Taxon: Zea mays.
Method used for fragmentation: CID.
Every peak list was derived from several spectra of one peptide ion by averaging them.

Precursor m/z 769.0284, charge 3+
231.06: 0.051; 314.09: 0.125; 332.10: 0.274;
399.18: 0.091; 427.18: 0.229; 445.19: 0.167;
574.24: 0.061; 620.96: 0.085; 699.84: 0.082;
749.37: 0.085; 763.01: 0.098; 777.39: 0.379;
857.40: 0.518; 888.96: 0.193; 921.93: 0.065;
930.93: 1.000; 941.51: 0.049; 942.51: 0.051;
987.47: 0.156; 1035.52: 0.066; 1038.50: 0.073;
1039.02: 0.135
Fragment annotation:
  231.06 b2
  314.09 b3-H2O
  332.10 b3
  427.18 b4-H2O
  445.19 b4
  574.24 b5-H2O
  763.01 precursor-H2O 3+
  777.39 y15 2+
  857.40 y16 2+
  921.93 y17-H2O 2+
  930.93 y17 2+
  941.51 y9
  942.51 y9 M+1
  987.47 y18 2+
Hits: {"DDTIFC(cam)GVFDGHGPYGHLVAK": "90%"}
PTMs: carbamidomethylation on C6; Chemical formula: C104H149N27O31S; Theoretical neutral mass: 2304.0634 Da; Matched intensity: 80%; Bonds covered: 6 of 20